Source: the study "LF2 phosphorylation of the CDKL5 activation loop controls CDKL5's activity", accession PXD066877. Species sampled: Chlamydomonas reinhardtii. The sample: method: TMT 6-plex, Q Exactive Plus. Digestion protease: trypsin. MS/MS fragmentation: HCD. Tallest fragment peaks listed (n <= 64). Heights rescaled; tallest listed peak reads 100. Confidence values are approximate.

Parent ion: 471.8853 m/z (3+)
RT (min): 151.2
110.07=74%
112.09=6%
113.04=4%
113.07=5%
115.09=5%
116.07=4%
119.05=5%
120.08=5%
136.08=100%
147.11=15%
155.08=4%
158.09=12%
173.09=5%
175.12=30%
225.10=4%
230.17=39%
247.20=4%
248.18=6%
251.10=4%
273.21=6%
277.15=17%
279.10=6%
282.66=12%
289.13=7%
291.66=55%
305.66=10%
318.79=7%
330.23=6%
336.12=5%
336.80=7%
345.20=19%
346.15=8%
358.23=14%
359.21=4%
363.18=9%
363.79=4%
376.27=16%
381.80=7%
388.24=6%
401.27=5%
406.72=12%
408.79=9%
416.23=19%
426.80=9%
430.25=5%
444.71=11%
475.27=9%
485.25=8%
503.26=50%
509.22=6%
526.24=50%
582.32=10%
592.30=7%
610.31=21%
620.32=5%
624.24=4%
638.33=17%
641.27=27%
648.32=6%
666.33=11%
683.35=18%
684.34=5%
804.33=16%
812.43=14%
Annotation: y1 (175.12), y3 (363.18), y4 (526.24), y5 (641.27), y6 (804.33), b1 (358.23), b3 (610.31), b3^2 (305.66), b5^2 (444.71), y1-NH3 (158.09), y2-NH3 (289.13), y3-NH3 (346.15), y4-NH3 (509.22), y5-NH3 (624.24), b3-H2O (592.30), a1 (330.23), a3 (582.32), int(YD-CO) (251.10), int(YD) (279.10), int(DYG) (336.12), immonium H (110.07), immonium R-NH3 (112.09), immonium Y (136.08), whole tag (230.17)
Potential peptides:
- [+229.1629]-QDHYDYGMR: 99%
Formula: C58[13C]4H89N16[15N]O19S; Error: -0.4 ppm; Explained intensity: 53%; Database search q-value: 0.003; Precursor neutral mass: 1412.634 Da; Residues the ladder does not order: D2-H3, G7-M8